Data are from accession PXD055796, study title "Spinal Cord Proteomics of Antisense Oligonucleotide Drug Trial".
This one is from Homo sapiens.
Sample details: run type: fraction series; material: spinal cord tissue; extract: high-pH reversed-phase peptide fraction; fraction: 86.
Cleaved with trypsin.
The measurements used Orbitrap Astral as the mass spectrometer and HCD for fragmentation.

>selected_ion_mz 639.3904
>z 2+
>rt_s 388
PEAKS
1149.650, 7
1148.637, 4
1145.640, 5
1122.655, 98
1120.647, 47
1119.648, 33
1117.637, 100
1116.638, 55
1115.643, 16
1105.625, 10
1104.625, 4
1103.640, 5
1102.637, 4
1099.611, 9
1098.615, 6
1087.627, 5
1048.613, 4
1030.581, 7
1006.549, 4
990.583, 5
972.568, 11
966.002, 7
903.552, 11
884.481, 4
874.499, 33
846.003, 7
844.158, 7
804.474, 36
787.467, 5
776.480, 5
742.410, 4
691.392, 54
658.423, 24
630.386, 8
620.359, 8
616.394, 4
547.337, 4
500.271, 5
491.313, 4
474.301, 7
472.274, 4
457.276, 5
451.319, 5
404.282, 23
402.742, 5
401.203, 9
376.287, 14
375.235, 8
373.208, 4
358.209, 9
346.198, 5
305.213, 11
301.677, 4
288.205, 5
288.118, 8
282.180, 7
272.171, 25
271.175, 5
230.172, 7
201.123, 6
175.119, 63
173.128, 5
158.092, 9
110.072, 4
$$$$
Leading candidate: [+304.2071]-VSEAIVSIR (prob. 0.99)
Mods: a TMTpro tag on the N-terminus; Formula: C50[13C]7H101N13[15N]2O17; Theoretical neutral mass: 1276.7675 Da; Matched intensity: 41%; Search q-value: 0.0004; Protein: ATP-binding cassette sub-family C member 4 (ABCC4, O15439); Species: Homo sapiens; Residues the ladder does not order: none
Fragment annotation: 158.092 [y1-NH3] | 175.119 [y1] | 271.175 [y2-NH3] | 288.118 [SEA internal] | 288.205 [y2] | 305.213 [cleaved tag] | 358.209 [y3-NH3] | 375.235 [y3] | 376.287 [a1] | 401.203 [SEAI internal] | 404.282 [b1] | 457.276 [y4-NH3] | 474.301 [y4] | 491.313 [b2] | 620.359 [b3] | 630.386 [p-H2O^2+] | 658.423 [y6] | 691.392 [b4] | 776.480 [a5] | 787.467 [y7] | 804.474 [b5] | 874.499 [y8] | 903.552 [b6] | 972.568 [b7-H2O] | 990.583 [b7]